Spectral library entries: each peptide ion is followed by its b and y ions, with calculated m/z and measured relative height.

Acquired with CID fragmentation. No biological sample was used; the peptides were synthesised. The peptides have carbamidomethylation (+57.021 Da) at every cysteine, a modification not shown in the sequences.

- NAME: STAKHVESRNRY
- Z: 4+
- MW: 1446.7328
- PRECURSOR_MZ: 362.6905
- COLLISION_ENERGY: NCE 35
pk 175.764 1 "b5+++"
pk 182.081 1 "y1"
pk 189.087 7 "b2"
pk 194.613 1 "b4++"
pk 232.458 1 "y5+++"
pk 251.801 1 "b7+++"
pk 260.124 1 "b3"
pk 263.143 3 "b5++"
pk 280.812 1 "b8+++"
pk 308.495 12 "y7+++"
pk 312.677 2 "b6++"
pk 332.846 2 "b9+++"
pk 338.182 1 "y2"
pk 348.183 31 "y5++"
pk 354.181 73 "y8+++"
pk 377.198 2 "b7++"
pk 388.219 1 "b4"
pk 396.879 7 "y9+++"
pk 412.704 21 "y6++"
pk 420.558 100 "y10+++"
pk 420.714 100 "b8++"
pk 422.894 2 "b11+++"
pk 452.225 1 "y3"
pk 454.241 46 "y11+++"
pk 462.238 32 "y7++"
pk 525.278 2 "b5"
pk 530.768 28 "y8++"
pk 594.815 2 "y9++"
pk 624.346 1 "b6"
pk 630.334 1 "y10++"
pk 633.837 1 "b11++"
pk 695.358 1 "y5"
pk 753.389 1 "b7"
//

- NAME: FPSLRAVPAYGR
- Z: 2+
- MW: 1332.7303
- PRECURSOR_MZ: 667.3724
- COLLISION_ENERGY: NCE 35
pk 232.140 2 "y2"
pk 245.128 5 "b2"
pk 332.160 9 "b3"
pk 367.203 3 "y7++"
pk 386.229 1 "b7++"
pk 395.204 6 "y3"
pk 445.245 6 "b4"
pk 445.254 6 "y8++"
pk 466.241 9 "y4"
pk 470.274 9 "b9++"
pk 501.796 8 "y9++"
pk 545.312 22 "y10++"
pk 551.806 12 "b10++"
pk 563.294 99 "y5"
pk 593.838 100 "y11++"
pk 601.346 27 "b5"
pk 662.362 10 "y6"
pk 672.383 5 "b6"
pk 733.399 43 "y7"
pk 771.451 41 "b7"
pk 868.504 3 "b8"
pk 889.500 5 "y8"
pk 939.541 20 "b9"
pk 1002.584 3 "y9"
pk 1089.616 8 "y10"
pk 1102.604 15 "b10"
pk 1159.626 25 "b11"
pk 1186.669 23 "y11"
//

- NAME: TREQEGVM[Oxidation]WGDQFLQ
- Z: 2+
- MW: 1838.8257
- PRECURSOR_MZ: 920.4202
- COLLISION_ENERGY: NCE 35
pk 258.156 1 "b2"
pk 260.160 2 "y2"
pk 387.199 2 "b3"
pk 407.229 4 "y3"
pk 474.216 1 "b8++"
pk 515.257 8 "b4"
pk 535.287 6 "y4"
pk 595.767 1 "b10++"
pk 644.300 17 "b5"
pk 650.314 2 "y5"
pk 701.321 3 "b6"
pk 707.336 10 "y6"
pk 717.309 2 "b12++"
pk 790.844 22 "b13++"
pk 800.390 48 "b7"
pk 847.386 100 "b14++"
pk 869.896 1 "y14++"
pk 893.415 26 "y7"
pk 947.425 33 "b8"
pk 1040.451 32 "y8"
pk 1133.504 30 "b9"
pk 1139.519 2 "y9"
pk 1190.526 7 "b10"
pk 1196.541 9 "y10"
pk 1305.553 13 "b11"
pk 1325.583 5 "y11"
pk 1433.611 13 "b12"
pk 1453.642 2 "y12"
pk 1580.680 13 "b13"
pk 1582.684 8 "y13"
pk 1693.764 6 "b14"
//

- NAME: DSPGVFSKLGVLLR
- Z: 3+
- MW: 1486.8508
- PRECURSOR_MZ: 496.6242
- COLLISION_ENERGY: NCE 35
pk 175.119 6 "y1"
pk 201.147 1 "y3++"
pk 203.066 9 "b2"
pk 250.681 2 "y4++"
pk 279.192 3 "y5++"
pk 288.203 9 "y2"
pk 300.119 1 "b3"
pk 335.734 2 "y6++"
pk 357.140 1 "b4"
pk 399.782 2 "y7++"
pk 401.287 21 "y3"
pk 443.298 10 "y8++"
pk 456.209 12 "b5"
pk 466.248 14 "b9++"
pk 500.355 1 "y4"
pk 516.832 58 "y9++"
pk 544.293 17 "b11++"
pk 557.377 26 "y5"
pk 566.366 5 "y10++"
pk 594.877 14 "y11++"
pk 600.835 6 "b12++"
pk 603.277 2 "b6"
pk 643.403 100 "y12++"
pk 657.377 2 "b13++"
pk 670.461 3 "y6"
pk 686.919 1 "y13++"
pk 690.309 1 "b7"
pk 818.404 4 "b8"
pk 885.588 1 "y8"
pk 931.488 1 "b9"
pk 988.510 1 "b10"
pk 1087.578 1 "b11"
//

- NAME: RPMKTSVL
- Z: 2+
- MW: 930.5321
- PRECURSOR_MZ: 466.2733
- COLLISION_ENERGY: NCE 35
pk 132.102 1 "y1"
pk 231.170 5 "y2"
pk 254.161 10 "b2"
pk 257.152 1 "b4++"
pk 274.176 1 "y5++"
pk 307.676 2 "b5++"
pk 318.202 1 "y3"
pk 339.696 1 "y6++"
pk 351.192 27 "b6++"
pk 385.202 17 "b3"
pk 388.223 3 "y7++"
pk 400.726 100 "b7++"
pk 419.250 1 "y4"
pk 513.297 15 "b4"
pk 547.345 3 "y5"
pk 614.344 9 "b5"
pk 678.385 1 "y6"
pk 701.376 12 "b6"
pk 775.438 4 "y7"
pk 800.445 6 "b7"
//

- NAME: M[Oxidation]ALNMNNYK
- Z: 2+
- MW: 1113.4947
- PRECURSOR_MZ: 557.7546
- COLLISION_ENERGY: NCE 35
pk 219.080 22 "b2"
pk 269.635 1 "y4++"
pk 310.176 8 "y2"
pk 332.164 34 "b3"
pk 335.155 1 "y5++"
pk 392.176 1 "y6++"
pk 424.219 8 "y3"
pk 446.207 10 "b4"
pk 448.718 5 "y7++"
pk 484.237 2 "y8++"
pk 538.262 25 "y4"
pk 577.247 10 "b5"
pk 669.302 32 "y5"
pk 691.290 3 "b6"
pk 783.345 100 "y6"
pk 805.333 4 "b7"
pk 896.429 52 "y7"
pk 967.467 7 "y8"
pk 968.396 6 "b8"
//